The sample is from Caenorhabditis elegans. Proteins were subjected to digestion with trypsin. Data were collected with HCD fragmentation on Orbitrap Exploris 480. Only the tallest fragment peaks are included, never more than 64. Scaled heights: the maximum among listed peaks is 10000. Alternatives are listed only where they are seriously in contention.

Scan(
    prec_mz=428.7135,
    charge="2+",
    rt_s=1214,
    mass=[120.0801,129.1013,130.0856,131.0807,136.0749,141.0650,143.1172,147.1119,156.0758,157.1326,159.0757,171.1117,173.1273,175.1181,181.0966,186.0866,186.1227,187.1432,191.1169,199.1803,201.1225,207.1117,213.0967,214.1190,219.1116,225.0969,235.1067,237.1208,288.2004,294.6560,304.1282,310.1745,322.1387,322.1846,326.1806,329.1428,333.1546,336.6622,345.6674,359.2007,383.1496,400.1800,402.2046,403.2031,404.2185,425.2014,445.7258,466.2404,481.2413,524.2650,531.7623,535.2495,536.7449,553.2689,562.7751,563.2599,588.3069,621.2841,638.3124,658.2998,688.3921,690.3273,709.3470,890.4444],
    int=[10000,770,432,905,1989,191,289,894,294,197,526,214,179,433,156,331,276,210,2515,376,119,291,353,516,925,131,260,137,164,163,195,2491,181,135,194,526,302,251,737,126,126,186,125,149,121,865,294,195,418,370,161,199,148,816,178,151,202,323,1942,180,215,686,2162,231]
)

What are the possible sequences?
FANVDYK - firm, 99%

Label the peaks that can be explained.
[(120.08, "imm(F)"), (129.10, "y1-H2O"), (130.09, "y1-NH3"), (136.07, "imm(Y)"), (147.11, "y1"), (186.09, "internal AN"), (186.12, "internal NV-CO"), (191.12, "a2"), (214.12, "internal NV"), (219.11, "b2"), (310.17, "y2"), (329.14, "internal NVD"), (333.15, "b3"), (400.18, "internal ANVD"), (425.20, "y3"), (524.27, "y4"), (621.28, "y5-NH3"), (638.31, "y5"), (709.35, "y6")]

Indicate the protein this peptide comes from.
Fatty acid synthase (fasn-1, P91871), residues 2486 to 2492.